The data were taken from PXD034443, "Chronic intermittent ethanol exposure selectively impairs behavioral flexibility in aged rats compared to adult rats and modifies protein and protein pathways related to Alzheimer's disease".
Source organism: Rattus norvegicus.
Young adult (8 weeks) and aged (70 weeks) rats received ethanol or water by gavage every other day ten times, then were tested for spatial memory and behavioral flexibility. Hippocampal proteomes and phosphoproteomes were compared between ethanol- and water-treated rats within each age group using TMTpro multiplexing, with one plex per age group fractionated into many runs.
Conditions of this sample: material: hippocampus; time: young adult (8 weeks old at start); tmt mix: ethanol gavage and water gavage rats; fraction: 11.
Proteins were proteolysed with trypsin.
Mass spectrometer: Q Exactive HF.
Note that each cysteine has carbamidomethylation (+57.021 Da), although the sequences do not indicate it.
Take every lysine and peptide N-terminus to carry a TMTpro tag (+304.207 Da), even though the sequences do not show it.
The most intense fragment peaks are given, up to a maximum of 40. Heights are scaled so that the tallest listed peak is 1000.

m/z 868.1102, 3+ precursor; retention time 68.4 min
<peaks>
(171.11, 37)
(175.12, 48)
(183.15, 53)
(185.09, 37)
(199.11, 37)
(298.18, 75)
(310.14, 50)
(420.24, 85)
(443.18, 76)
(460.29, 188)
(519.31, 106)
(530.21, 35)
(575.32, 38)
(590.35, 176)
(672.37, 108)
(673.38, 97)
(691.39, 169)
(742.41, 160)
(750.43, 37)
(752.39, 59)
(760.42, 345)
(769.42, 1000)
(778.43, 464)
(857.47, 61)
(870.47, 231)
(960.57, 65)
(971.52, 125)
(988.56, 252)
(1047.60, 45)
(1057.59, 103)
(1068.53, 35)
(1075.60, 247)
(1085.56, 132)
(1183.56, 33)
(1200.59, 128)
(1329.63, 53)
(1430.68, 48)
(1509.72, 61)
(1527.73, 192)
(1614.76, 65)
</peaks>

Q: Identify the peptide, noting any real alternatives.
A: DVATSPISPTEN[+0.9840]NTTPPDALTR, very likely

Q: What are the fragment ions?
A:
  175.12 y(1)
  460.29 y(4)
  575.32 y(5)
  672.37 y(6)
  769.42 y(7)
  870.47 y(8)
  971.52 y(9)
  1085.56 y(10)
  1200.59 y(11)
  1329.63 y(12)
  1430.68 y(13)
  1527.73 y(14)
  1614.76 y(15)
  420.24 b(1)
  519.31 b(2)
  590.35 b(3)
  691.39 b(4)
  778.43 b(5)
  988.56 b(7)
  1075.60 b(8)
  752.39 y(7)-NH3
  1068.53 y(10)-NH3
  1183.56 y(11)-NH3
  1509.72 y(14)-H2O
  673.38 b(4)-H2O
  760.42 b(5)-H2O
  857.47 b(6)-H2O
  1057.59 b(8)-H2O
  750.43 a(5)
  960.57 a(7)
  1047.60 a(8)
  171.11 internal VA
  185.09 internal SP
  199.11 internal PT
  298.18 internal SPI
  310.14 internal PPD
  443.18 internal PTEN[+0.9840]

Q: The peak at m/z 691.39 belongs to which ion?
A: For m/z 691.39, the assignment is b(4): the first 4 residues (DVAT), charge 1+.

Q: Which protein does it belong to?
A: Serine/threonine-protein kinase PAK 1 (Pak1, P35465), residues 215 to 236.

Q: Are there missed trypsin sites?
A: No site was missed.

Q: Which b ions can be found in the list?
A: b1, b2, b3, b4, b5, b7 and b8.